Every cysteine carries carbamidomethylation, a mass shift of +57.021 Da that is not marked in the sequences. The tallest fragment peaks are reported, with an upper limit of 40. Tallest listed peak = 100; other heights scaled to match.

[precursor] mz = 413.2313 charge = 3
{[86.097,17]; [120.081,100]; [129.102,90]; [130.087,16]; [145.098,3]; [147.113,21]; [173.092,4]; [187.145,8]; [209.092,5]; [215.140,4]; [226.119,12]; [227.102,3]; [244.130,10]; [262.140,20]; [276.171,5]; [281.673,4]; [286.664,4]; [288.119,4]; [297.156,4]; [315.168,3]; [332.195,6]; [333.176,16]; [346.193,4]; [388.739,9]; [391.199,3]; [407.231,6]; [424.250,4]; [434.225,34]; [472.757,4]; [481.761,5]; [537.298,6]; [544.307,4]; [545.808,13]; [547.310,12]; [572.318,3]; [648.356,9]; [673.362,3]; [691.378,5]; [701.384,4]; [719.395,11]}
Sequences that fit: {"KSKEFALEASK": "probable"}
Mods: none | Chemical formula: C55H92N14O18 | Precursor mass error: +0.5 ppm | Explained intensity: 64% | Bond coverage: 3 of 10 | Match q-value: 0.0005 | Observed mass: 1236.672 Da
Interpreted peaks: 120.081 (F immonium) | 129.102 (y1-H2O) | 434.225 (y4) | 147.113 (y1) | 86.097 (L/I immonium) | 130.087 (y1-NH3) | 547.310 (y5) | 407.231 (parent-H2O+++) | 332.195 (int. FAL) | 691.378 (b6) | 288.119 (int. EAS) | 346.193 (b6++) | 673.362 (b6-H2O)

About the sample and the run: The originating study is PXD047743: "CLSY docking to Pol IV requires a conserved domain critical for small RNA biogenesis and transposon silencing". The sample analysed here came from Arabidopsis thaliana. Recorded for this sample: material: flowers, immunoprecipitated. The digestion used trypsin. Mass spectrometer: Q Exactive.